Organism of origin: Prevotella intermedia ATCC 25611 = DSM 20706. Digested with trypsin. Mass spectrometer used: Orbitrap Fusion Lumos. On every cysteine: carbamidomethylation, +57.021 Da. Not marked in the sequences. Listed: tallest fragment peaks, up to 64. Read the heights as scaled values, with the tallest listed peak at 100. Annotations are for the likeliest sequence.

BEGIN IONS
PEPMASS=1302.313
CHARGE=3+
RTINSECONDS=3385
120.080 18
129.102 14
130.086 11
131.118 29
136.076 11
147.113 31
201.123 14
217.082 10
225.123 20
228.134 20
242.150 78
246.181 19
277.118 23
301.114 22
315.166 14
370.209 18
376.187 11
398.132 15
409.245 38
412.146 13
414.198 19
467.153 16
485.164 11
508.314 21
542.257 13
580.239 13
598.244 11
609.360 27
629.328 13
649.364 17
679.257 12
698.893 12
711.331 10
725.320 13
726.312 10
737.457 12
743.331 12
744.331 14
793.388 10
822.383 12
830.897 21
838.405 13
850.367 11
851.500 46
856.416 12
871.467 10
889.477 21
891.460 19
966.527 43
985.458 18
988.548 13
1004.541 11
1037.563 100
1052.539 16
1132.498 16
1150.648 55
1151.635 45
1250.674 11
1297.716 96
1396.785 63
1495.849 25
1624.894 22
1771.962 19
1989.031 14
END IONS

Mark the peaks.
147.113  y1+
246.181  y2+
409.245  y3+
508.314  y4+
609.360  y5+
737.457  y6+
851.500  y7+
966.527  y8+
1037.563  y9+
1150.648  y10+
1297.716  y11+
649.364  y11++
1396.785  y12+
698.893  y12++
1495.849  y13+
1624.894  y14+
1771.962  y15+
242.150  b2+
370.209  b3+
542.257  b5+
743.331  b8+
856.416  b9+
985.458  b10+
1132.498  b11+
129.102  y1-H2O+
130.086  y1-NH3+
225.123  b2-NH3+
725.320  b8-H2O+
726.312  b8-NH3+
838.405  b9-H2O+
201.123  internal-SL
217.082  internal-SE
228.134  internal-LN
277.118  internal-EF
301.114  internal-QGD
315.166  internal-SLN
376.187  internal-FEV
414.198  internal-NLAD
120.080  imm. F
136.076  imm. Y

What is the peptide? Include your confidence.
LQQGDGGSLEM[Oxidation]TSLNLADASEFEVVFLADNKTVYVK, probability 0.90; else LQQGDGGSLEMTSLDLAEASEFEVVFLADNKTVYVK picked at isotope +1, probability 0.05

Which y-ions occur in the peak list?
y1, y2, y3, y4, y5, y6, y7, y8, y9, y10, y11, y12, y13, y14 and y15.